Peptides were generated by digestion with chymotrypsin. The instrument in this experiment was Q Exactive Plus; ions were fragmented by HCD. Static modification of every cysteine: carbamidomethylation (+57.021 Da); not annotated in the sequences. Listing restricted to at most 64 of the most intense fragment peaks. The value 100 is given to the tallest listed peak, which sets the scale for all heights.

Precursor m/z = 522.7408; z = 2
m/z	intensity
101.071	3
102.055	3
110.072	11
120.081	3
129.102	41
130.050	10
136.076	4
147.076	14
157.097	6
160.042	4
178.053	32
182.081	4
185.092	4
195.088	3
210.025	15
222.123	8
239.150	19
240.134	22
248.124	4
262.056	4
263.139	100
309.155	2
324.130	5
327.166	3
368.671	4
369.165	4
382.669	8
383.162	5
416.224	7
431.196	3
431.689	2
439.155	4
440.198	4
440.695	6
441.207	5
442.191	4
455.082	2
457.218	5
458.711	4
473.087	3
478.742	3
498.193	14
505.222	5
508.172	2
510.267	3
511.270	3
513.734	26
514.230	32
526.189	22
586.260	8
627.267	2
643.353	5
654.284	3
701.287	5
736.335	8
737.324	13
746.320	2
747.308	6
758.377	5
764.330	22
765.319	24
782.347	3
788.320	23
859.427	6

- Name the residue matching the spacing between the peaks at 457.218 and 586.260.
  Gap: 129.042 | Match: glutamate (E) | Residue mass: 129.043

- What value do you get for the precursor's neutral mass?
  Using (m/z − 1.00728) × 2, the mass is 1043.467 Da.

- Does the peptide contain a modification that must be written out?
  The answer is no.

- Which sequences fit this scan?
  QKSDEGHPF (high, 99%)

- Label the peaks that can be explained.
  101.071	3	a1
102.055	3	imm(E)
110.072	11	imm(H)
120.081	3	imm(F)
129.102	41	?
130.050	10	?
136.076	4	?
147.076	14	?
157.097	6	?
160.042	4	?
178.053	32	?
182.081	4	?
185.092	4	?
195.088	3	GH internal
210.025	15	?
222.123	8	?
239.150	19	b2-H2O
240.134	22	b2-NH3
248.124	4	?
262.056	4	?
263.139	100	y2
309.155	2	?
324.130	5	EGH internal
327.166	3	b3-NH3
368.671	4	?
369.165	4	?
382.669	8	b7-H2O++
383.162	5	b7-NH3++
416.224	7	?
431.196	3	b8-H2O++
431.689	2	b8-NH3++
439.155	4	DEGH internal
440.198	4	b8++
440.695	6	?
441.207	5	b4-H2O
442.191	4	b4-NH3
455.082	2	?
457.218	5	y4
458.711	4	y8++
473.087	3	?
478.742	3	?
498.193	14	?
505.222	5	?
508.172	2	?
510.267	3	?
511.270	3	?
513.734	26	parent-H2O++
514.230	32	parent-NH3++
526.189	22	?
586.260	8	y5
627.267	2	b6-H2O
643.353	5	?
654.284	3	?
701.287	5	y6
736.335	8	?
737.324	13	?
746.320	2	?
747.308	6	?
758.377	5	?
764.330	22	b7-H2O
765.319	24	b7-NH3
782.347	3	b7
788.320	23	y7
859.427	6	?

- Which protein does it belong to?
  Reticulon-4 (RTN4, Q9NQC3), residues 1065 to 1073.

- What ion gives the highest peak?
  The peak at m/z 263.139 is the ion y2, which here means the last 2 residues (PF), charge 1+.

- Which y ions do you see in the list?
  y2, y4, y5, y6, y7 and y8.